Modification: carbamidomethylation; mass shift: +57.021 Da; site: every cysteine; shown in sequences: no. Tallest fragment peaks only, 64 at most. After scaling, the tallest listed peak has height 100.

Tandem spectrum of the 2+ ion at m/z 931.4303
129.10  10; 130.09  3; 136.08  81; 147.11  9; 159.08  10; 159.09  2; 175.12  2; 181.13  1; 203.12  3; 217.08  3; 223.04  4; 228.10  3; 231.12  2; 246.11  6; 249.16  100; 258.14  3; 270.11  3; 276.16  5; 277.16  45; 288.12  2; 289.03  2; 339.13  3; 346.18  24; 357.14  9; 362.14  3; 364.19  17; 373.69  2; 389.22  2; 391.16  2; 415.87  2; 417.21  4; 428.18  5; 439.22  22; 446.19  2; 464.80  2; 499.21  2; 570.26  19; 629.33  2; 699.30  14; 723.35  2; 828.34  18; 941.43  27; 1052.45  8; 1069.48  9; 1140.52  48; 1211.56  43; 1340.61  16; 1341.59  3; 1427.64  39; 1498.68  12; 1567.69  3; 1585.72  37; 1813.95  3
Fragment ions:
m/z 147.11: y1+
m/z 276.16: y2+
m/z 439.22: y3+
m/z 570.26: y4+
m/z 699.30: y5+
m/z 828.34: y6+
m/z 941.43: y7+
m/z 1069.48: y8+
m/z 1140.52: y9+
m/z 1211.56: y10+
m/z 1340.61: y11+
m/z 1427.64: y12+
m/z 1498.68: y13+
m/z 1585.72: y14+
m/z 277.16: b2+
m/z 364.19: b3+
m/z 129.10: y1-H2O+
m/z 130.09: y1-NH3+
m/z 258.14: y2-H2O+
m/z 1052.45: y8-NH3+
m/z 1567.69: y14-H2O+
m/z 346.18: b3-H2O+
m/z 417.21: b4-H2O+
m/z 249.16: a2+
m/z 159.08: int SA
m/z 217.08: int SE
m/z 228.10: int SAS-H2O
m/z 246.11: int SAS
m/z 270.11: int ASE-H2O
m/z 288.12: int ASE
m/z 136.08: imm Y
Candidates, best first:
* YLSASEAAQLEEMYEK (confident)
Modifications: none | Theoretical neutral mass: 1860.8451 Da | Precursor error: +0.5 ppm | Bond coverage: 14 of 15 | Precursor neutral mass: 1860.846 Da | Order not shown by the fragments: Y1-L2

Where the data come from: Source species: Nitrososphaera viennensis EN76. Sample conditions: strain: EN76; material: cells; treatment: copper limitation (TETA chelator); time: 13 days; extract: TRIzol protein extract. The proteins underwent trypsin digestion. The mass spectrometer was Q Exactive Plus. Fragments with a clear isotope pattern were recalculated as singly charged ions.